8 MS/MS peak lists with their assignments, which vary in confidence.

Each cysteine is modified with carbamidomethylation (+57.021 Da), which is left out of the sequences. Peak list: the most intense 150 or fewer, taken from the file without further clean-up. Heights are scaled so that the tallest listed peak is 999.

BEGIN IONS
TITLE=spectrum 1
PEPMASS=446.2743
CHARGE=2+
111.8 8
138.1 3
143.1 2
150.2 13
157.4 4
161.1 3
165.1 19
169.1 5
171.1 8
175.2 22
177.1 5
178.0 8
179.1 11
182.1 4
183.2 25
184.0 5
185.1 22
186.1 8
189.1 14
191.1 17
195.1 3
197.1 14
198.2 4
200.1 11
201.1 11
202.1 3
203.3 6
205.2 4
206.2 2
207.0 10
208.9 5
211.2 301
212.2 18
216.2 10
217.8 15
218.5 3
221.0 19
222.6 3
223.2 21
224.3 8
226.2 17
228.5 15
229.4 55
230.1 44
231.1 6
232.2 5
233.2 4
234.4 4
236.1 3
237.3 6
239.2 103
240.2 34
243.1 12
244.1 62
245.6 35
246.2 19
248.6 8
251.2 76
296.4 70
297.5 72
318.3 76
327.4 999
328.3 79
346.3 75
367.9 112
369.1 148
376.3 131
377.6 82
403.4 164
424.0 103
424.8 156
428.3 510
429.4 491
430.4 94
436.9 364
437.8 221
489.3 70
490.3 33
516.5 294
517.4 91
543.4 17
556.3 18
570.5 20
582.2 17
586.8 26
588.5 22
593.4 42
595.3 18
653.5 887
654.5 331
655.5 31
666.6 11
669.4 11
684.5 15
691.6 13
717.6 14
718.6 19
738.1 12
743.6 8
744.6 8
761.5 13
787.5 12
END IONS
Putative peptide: (+26.02)-VIHLVER
Posterior probability: 70%
Close rivals: anything else (30%)
Observed mass: 890.534 Da
Marked peaks:
y1	175.2
y3	403.4
y4	516.5
y5	653.5
y5++	327.4
b2	239.2
b3	376.3
b4	489.3
b5	588.5
y5-H2O++	318.3
a2	211.2
p-H2O++	436.9
y4 13C	517.4
y5 13C	654.5

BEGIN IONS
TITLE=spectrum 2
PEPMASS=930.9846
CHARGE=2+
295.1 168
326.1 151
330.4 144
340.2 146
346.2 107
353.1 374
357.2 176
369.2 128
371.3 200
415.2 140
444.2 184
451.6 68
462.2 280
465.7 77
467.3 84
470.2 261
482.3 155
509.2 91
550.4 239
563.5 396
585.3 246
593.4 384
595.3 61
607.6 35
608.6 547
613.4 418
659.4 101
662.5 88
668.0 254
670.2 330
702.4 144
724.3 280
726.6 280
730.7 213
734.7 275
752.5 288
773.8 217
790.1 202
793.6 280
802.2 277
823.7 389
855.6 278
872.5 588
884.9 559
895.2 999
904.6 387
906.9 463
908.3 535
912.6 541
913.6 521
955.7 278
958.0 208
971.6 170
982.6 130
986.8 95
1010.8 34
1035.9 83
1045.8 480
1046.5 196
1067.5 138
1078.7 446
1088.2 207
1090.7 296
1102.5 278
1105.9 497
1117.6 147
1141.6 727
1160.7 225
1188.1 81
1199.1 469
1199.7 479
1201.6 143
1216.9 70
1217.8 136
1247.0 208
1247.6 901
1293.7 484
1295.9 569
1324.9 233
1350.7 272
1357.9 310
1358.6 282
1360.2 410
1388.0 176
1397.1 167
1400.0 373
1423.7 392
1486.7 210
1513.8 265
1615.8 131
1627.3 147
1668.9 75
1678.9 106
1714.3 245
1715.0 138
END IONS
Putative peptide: unassigned
Observed mass: 1859.955 Da

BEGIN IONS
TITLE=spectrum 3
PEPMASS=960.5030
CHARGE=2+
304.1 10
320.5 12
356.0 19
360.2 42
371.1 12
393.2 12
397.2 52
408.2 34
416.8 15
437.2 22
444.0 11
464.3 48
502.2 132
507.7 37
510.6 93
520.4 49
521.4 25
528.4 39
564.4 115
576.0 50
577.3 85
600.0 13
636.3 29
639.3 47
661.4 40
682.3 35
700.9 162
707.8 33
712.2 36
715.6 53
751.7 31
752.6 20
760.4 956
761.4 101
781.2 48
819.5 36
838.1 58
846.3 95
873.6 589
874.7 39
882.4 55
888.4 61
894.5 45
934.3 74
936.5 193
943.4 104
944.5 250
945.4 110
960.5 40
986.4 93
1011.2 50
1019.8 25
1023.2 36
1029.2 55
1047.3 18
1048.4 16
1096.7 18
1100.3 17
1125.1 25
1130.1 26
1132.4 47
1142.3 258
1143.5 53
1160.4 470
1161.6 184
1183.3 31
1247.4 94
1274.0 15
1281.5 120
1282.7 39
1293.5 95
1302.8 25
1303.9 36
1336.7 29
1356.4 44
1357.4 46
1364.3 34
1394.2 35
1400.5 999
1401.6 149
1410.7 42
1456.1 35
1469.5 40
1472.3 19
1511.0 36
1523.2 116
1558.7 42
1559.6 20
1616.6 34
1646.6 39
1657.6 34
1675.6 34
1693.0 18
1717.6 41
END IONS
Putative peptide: ITMSAPGM(+31.99)ILLPVIM(+15.99)ER
Posterior probability: 30%
Close rivals: ITM(+31.99)SAPGMILLPVIM(+15.99)ER (10%); anything else (60%)
Observed mass: 1918.991 Da
Marked peaks, assuming the first:
y2	304.1
y4	564.4
y6	760.4
y7	873.6
y8	986.4
b9	934.3
b11	1160.4
b15	1616.6
y11-NH3	1302.8
b11-H2O	1142.3
y6 13C	761.4
y7 13C	874.7
b11-H2O 13C	1143.5
b11 13C	1161.6

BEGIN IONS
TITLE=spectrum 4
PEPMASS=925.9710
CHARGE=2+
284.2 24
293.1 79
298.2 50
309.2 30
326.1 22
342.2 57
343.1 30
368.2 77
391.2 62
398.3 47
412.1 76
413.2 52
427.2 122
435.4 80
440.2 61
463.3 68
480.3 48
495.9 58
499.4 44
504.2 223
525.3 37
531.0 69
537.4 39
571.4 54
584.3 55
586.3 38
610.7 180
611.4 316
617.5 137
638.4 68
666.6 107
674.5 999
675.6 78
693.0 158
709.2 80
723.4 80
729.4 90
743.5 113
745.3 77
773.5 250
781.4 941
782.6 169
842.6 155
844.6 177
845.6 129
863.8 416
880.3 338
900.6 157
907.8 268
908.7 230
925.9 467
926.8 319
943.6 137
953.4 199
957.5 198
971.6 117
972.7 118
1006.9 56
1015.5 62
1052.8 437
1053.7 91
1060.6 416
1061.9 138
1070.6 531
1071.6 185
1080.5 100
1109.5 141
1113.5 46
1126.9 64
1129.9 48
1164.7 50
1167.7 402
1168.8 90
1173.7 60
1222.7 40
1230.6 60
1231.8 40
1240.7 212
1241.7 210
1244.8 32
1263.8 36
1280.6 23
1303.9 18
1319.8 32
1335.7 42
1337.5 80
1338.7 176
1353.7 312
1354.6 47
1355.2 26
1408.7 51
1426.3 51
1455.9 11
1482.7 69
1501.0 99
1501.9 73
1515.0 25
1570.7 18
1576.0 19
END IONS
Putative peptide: IIDTAGLSEAVGLLM(+31.99)CR
Posterior probability: 90%
Molecular formula: C77H135N21O27S2
Monoisotopic mass: 1849.9278 Da
Intensity explained: 35%
Observed mass: 1849.927 Da
Marked peaks:
y4	611.4
y6	781.4
y7	880.3
y9	1080.5
y10	1167.7
y10++	584.3
y11	1280.6
y12	1337.5
y13	1408.7
b3	342.2
b6	571.4
b9	900.6
b10	971.6
b11	1070.6
b13	1240.7
b14	1353.7
y3-H2O	480.3
y12-H2O	1319.8
b7-H2O	666.6
b12-H2O	1109.5
b13-H2O	1222.7
b14-H2O	1335.7
a8	743.5
a10	943.6
b11 13C	1071.6
y10 13C	1168.8
b14 13C	1354.6

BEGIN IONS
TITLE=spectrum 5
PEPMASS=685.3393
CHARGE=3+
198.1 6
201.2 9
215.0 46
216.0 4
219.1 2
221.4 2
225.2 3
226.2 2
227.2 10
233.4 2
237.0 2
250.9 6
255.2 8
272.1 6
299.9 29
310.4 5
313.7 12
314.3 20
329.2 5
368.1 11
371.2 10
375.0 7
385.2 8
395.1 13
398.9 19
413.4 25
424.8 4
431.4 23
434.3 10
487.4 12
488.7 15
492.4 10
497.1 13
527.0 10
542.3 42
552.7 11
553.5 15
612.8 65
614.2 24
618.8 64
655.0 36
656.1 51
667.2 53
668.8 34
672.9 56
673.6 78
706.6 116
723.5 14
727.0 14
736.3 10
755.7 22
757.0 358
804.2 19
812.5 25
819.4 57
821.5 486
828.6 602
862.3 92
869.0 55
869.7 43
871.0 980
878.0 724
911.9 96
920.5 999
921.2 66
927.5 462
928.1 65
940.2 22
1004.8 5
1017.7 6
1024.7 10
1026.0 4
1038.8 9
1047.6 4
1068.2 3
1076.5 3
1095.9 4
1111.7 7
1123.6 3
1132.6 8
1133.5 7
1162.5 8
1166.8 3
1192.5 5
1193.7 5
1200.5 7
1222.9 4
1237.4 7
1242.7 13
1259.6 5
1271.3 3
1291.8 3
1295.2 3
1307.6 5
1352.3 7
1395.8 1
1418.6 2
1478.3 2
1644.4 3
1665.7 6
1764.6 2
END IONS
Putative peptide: AEVVE(+14.02)TTQVYTEEETRR
Posterior probability: 50%
Close rivals: AE(+14.02)VVETTQVYTEEETRR (30%); anything else (20%)
Observed mass: 2052.996 Da
Marked peaks, assuming the first:
y6	819.4
y7	920.5
y10++	656.1
y11++	706.6
y12++	757.0
y13++	828.6
y14++	878.0
y15++	927.5
b15++	862.3
y14-H2O++	869.0

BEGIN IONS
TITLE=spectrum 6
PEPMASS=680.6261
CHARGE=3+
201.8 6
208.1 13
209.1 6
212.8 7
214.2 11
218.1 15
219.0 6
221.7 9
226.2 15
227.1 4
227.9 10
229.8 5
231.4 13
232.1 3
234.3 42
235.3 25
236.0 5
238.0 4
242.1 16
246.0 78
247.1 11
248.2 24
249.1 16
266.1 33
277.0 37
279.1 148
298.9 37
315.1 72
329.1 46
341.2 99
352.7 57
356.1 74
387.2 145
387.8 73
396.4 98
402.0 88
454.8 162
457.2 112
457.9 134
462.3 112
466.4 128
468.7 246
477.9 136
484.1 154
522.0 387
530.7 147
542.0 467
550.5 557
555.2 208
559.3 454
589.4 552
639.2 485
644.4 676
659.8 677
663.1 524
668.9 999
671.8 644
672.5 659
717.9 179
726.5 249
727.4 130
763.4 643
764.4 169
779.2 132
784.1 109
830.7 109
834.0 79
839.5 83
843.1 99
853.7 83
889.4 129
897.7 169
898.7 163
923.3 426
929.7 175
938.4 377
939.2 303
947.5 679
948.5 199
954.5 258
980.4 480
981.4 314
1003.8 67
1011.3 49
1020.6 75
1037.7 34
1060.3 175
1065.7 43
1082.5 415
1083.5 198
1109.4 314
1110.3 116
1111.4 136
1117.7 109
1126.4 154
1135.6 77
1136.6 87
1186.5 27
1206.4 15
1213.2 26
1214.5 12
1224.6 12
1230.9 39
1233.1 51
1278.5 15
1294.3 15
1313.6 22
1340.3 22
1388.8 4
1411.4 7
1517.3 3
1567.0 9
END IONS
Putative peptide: AMHQAQTM(+31.99)EGCSSPM(+15.99)VVK
Posterior probability: 45%
Close rivals: AM(+31.99)HQAQTMEGCSSPM(+15.99)VVK (35%); anything else (20%)
Observed mass: 2038.856 Da
Marked peaks, assuming the first:
y2	246.0
y5	589.4
y7	763.4
y8	923.3
y8++	462.3
y9	980.4
y10	1109.4
y10++	555.2
b8++	466.4
b9	1060.3
b9++	530.7
b10++	559.3
b11++	639.2
b13++	726.5
b16++	897.7
b17++	947.5
b10-H2O++	550.5
b15-H2O++	839.5
b17-H2O++	938.4
y7 13C	764.4
y9 13C	981.4
y10 13C	1110.3

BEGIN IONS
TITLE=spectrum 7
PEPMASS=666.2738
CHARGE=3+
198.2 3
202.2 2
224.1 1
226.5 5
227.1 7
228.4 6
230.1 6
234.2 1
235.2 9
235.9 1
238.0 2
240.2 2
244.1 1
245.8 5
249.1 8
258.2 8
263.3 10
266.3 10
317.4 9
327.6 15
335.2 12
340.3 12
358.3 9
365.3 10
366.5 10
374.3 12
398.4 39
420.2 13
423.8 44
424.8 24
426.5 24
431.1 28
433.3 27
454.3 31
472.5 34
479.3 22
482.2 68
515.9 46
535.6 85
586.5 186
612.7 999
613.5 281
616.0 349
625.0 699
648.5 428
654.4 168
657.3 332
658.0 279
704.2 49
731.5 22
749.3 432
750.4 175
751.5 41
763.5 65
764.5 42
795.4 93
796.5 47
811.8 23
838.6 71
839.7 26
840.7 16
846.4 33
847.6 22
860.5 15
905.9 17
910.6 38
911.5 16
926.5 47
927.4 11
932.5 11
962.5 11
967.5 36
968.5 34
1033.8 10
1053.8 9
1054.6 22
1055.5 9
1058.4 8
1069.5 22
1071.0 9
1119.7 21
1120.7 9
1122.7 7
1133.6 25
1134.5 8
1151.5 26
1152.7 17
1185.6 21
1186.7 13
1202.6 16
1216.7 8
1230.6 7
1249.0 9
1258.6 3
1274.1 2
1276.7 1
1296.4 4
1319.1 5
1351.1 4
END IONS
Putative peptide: not identified
Observed mass: 1995.800 Da

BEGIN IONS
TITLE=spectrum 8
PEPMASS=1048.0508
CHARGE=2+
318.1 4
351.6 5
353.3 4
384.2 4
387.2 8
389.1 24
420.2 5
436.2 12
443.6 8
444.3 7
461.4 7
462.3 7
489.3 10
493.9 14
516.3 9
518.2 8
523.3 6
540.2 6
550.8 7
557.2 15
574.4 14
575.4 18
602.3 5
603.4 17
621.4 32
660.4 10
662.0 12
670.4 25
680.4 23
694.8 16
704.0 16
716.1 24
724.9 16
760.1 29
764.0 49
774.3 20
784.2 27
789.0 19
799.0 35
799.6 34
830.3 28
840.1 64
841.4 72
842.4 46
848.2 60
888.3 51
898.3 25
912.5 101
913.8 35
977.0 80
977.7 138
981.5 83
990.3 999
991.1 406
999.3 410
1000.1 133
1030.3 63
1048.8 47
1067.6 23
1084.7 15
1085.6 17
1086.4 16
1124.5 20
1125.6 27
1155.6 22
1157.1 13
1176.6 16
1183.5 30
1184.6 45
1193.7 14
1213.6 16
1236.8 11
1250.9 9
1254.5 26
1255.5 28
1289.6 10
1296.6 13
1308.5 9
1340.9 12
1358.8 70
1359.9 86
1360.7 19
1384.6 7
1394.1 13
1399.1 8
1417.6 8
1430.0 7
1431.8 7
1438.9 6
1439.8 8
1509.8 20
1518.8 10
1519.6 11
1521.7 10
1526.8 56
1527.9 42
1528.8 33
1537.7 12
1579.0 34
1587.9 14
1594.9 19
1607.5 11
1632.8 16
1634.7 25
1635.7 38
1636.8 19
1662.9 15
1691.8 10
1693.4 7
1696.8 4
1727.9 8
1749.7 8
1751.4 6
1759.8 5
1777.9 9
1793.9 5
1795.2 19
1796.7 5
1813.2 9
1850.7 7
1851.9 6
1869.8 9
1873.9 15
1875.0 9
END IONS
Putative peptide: S(+79.97)AAATSPAPHLVAGPLLGTVGK
Posterior probability: 40%
Close rivals: SAAATS(+79.97)PAPHLVAGPLLGTVGK (35%); SAAAT(+79.97)SPAPHLVAGPLLGTVGK (10%); anything else (15%)
Observed mass: 2094.087 Da
Marked peaks, assuming the first:
y9	841.4
y10	912.5
y14	1358.8
y16	1526.8
y16++	764.0
b12	1183.5
b13	1254.5
b17	1634.7
y7-NH3	670.4
y16-NH3	1509.8
b5-H3PO4	384.2
b14-H3PO4	1213.6
b20-H3PO4	1793.9
a12	1155.6
p-H3PO4++	999.3
y9 13C	842.4
y16 13C	1527.9

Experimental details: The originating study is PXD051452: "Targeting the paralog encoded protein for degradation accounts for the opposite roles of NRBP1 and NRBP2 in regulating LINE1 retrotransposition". Species: Homo sapiens. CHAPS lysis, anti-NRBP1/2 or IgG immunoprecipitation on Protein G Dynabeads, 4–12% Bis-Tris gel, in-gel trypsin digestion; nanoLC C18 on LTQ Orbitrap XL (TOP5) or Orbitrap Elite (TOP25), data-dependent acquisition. Proteolysis was carried out with trypsin. MS2 resolution: low (0.5 m/z tolerance).